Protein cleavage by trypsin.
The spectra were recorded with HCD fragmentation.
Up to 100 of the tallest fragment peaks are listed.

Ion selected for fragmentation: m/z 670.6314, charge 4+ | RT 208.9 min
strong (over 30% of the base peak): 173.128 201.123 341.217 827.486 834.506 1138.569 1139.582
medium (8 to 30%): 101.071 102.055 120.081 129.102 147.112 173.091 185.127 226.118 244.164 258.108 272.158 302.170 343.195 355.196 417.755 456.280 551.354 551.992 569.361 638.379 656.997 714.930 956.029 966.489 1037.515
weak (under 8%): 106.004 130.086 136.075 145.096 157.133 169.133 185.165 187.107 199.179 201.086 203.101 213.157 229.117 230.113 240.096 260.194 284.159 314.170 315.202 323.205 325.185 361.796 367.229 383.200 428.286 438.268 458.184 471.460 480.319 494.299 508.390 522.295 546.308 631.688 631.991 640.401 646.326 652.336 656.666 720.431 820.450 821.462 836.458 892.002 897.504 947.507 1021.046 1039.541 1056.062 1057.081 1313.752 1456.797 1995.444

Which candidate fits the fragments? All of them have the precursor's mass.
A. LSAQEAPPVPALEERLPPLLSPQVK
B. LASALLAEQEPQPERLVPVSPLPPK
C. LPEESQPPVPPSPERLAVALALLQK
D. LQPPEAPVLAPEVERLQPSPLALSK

Answer B: LASALLAEQEPQPERLVPVSPLPPK.

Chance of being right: 99%
Explained peaks:
y15++: 827.486
y8+: 834.506
y3+: 341.217
y13++: 714.930
y15+++: 551.992
y2+: 244.164
b2+: 185.127
y8++: 417.755
y5+: 551.354
immonium E: 102.055
y17++: 956.029
y6+: 638.379
immonium Q: 101.071
b3+: 272.158
b4+: 343.195
b5+: 456.280
y1-H2O+: 129.102
y1+: 147.112
int(AE-CO): 173.091
int(PQ): 226.118
b6+: 569.361
int(EQ): 258.108
y16++: 892.002
int(EQ-H2O): 240.096
y17-NH3++: 947.507
int(VS): 187.107
int(AE): 201.086
int(PER): 383.200
y19++: 1056.062
y7-NH3+: 720.431
b7+: 640.401
a2+: 157.133
int(LAE): 314.170
b5-H2O+: 438.268
b9+: 897.504
a5+: 428.286
b4-H2O+: 325.185
a4+: 315.202
int(AEQE): 458.184
int(LV-CO): 185.165
int(PVS): 284.159
y3-H2O+: 323.205
int(LV): 213.157
int(ASA): 230.113
y1-NH3+: 130.086